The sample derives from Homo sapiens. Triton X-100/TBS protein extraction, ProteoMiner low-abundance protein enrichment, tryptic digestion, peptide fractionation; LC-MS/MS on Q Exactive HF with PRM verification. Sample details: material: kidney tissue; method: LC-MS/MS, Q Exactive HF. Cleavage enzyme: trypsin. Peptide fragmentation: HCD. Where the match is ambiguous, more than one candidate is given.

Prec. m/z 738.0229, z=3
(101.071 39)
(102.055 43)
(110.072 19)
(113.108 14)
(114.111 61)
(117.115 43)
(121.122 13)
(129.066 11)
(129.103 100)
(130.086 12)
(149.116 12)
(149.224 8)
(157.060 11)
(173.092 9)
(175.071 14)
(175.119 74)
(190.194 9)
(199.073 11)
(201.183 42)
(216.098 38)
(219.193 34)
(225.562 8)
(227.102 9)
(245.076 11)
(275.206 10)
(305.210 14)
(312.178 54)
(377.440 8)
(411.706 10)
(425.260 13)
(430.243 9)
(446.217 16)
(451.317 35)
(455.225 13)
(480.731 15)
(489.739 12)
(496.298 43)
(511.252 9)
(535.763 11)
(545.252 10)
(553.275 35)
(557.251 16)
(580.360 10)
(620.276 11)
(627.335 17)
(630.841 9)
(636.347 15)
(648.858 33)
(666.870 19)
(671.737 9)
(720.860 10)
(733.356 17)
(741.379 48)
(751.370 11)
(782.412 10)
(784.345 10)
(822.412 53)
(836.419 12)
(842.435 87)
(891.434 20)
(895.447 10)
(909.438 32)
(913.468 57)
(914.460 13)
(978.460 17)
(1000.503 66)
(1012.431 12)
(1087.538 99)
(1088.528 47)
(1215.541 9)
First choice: LGTHGSPTASSQSSATNMAIHR at M+1
P(correct): 90%
PTMs: none
Chemical formula: C89H147N31O33S
Calculated mass: 2210.0498 Da
Protein match: Growth factor receptor-bound protein 14 (GRB14, Q14449)
Protein's organism: Homo sapiens
Annotation: Imm-Q at 101.071 | Imm-H at 110.072 | internal SS-H2O at 157.060 | internal TA at 173.092 | internal SS at 175.071 | y1+ at 175.119 | internal SQ at 216.098 | y2+ at 312.178 | b9++ at 411.706 | y3+ at 425.260 | b10-H2O++ at 446.217 | b10++ at 455.225 | b11-H2O++ at 489.739 | y4+ at 496.298 | y10-NH3++ at 535.763 | b6+ at 553.275 | y5+ at 627.335 | b8-H2O+ at 733.356 | y6+ at 741.379 | b8+ at 751.370 | b17-NH3++ at 784.345 | b9+ at 822.412 | y7+ at 842.435 | b10-H2O+ at 891.434 | y8-H2O+ at 895.447 | b10+ at 909.438 | y8+ at 913.468 | b11-H2O+ at 978.460 | y9+ at 1000.503 | y10+ at 1087.538